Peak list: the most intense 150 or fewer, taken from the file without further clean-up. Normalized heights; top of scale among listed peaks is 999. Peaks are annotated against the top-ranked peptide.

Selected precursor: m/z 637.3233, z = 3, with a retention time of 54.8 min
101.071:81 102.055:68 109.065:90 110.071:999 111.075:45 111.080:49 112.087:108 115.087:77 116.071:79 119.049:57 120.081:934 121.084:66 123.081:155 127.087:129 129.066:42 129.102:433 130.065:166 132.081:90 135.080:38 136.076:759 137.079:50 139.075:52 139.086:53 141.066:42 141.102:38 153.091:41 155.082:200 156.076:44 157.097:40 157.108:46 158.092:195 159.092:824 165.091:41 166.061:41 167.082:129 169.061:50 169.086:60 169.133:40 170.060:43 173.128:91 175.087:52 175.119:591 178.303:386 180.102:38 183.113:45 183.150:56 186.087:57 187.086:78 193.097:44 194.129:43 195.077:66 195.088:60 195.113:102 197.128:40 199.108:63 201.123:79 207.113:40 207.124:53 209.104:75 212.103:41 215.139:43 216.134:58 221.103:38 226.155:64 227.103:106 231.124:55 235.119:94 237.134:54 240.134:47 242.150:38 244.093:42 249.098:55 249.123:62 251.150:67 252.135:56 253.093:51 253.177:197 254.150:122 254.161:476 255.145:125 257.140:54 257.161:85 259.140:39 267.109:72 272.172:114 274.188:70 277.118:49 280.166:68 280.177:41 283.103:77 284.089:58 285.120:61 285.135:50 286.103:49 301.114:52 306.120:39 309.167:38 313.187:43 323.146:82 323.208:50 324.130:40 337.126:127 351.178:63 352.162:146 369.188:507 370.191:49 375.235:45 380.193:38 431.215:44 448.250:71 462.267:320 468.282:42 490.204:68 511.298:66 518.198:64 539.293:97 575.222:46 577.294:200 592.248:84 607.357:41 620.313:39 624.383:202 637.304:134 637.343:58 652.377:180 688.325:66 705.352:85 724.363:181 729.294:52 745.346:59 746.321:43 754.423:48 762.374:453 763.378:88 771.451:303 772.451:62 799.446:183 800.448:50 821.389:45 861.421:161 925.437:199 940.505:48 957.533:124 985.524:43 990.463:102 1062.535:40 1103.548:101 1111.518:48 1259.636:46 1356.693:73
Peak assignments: 175.12 y1 +R, 274.19 y2 +V, 375.24 y3 +T, 462.27 y4 +S, 577.29 y5 +D, 705.35 y6 +Q, 762.37 y7 +G, 925.44 y8 +Y, 1111.52 y9 +W, 254.16 b2 +RP, 369.19 b3 +N[Deamidated], 539.29 b5 +GL, 652.38 b6 +L, 799.45 b7 +F, 985.52 b8 +W, 157.11 y1-H2O, 158.09 y1-NH3, 257.16 y2-NH3, 688.33 y6-NH3, 745.35 y7-NH3, 237.13 b2-NH3, 351.18 b3-H2O, 352.16 b3-NH3, 511.30 a5, 624.38 a6, 771.45 a7, 957.53 a8, 173.13 TV-CO internal, 183.11 TV-H2O internal, 186.09 GQ internal, 201.12 TV internal, 244.09 QD internal, 301.11 GQD internal, 101.07 imm(Q), 112.09 imm(R-NH3), 120.08 imm(F), 136.08 imm(Y), 159.09 imm(W), 121.08 imm(F) 13C, 137.08 imm(Y) 13C, 370.19 b3 13C, 763.38 y7 13C, 772.45 a7 13C, 800.45 b7 13C
Peptide candidates:
* RPN[Deamidated]GLLFWYGQDSTVR (prob. 95%)
Modified residues: deamidation on N3
Error: -0.1 ppm
Intensity explained: 49%
Bond coverage: 13 of 15
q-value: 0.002
Measured neutral mass: 1908.948 Da
Order not shown by the fragments: R1-P2, G4-L5

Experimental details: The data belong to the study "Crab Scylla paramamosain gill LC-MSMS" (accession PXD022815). Sample organism: Scylla paramamosain. Label-free proteomics of mud crab gills to study responses to low (5 ppt) and high (33 ppt) salinity compared with 25 ppt control, after 6 hours and 10 days of exposure. Three individuals per group were sampled. Enzyme: trypsin. Acquired on Orbitrap Fusion Lumos with HCD.